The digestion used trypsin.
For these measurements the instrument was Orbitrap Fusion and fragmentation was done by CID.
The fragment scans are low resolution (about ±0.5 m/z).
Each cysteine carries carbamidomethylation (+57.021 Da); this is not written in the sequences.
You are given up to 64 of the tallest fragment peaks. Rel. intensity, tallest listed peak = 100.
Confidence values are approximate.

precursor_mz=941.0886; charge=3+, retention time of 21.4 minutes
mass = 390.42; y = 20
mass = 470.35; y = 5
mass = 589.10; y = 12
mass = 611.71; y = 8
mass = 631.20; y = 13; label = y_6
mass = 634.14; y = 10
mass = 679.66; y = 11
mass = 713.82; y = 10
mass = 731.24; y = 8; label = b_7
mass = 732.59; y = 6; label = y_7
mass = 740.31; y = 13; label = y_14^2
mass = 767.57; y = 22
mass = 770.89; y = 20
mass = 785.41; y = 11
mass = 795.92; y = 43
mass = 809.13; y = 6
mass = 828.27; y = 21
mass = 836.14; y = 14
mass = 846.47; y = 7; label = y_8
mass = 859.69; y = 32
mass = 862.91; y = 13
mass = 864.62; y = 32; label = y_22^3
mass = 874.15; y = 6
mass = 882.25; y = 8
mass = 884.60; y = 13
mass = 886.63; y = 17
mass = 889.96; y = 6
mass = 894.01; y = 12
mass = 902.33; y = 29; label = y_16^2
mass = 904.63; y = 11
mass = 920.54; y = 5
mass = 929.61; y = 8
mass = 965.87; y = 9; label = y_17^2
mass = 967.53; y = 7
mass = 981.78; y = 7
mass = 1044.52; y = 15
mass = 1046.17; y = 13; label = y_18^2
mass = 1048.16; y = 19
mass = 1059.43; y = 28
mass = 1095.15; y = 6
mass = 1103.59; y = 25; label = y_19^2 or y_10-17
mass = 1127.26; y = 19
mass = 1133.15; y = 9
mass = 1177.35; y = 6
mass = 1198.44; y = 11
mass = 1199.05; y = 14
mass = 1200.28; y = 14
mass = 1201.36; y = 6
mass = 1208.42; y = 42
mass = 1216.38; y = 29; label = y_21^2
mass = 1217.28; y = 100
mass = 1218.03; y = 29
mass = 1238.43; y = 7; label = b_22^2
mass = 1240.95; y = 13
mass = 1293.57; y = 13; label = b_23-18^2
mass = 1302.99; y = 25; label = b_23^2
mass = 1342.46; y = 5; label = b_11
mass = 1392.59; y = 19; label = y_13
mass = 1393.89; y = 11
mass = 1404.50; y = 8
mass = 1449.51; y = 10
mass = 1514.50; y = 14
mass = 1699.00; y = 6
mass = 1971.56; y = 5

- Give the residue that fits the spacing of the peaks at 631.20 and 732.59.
  Taking the difference yields 101.39, in agreement with threonine (T), residue mass 101.05.

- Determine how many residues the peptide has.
  25 residues.

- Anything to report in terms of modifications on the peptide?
  Nope.

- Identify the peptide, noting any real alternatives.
  TGACPEDCKYCSQSGHHNTGLDKAK
Assignment confidence: confident
Other possibilities: n/a

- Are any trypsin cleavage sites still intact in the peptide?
  2 left uncut: after K9 and K23.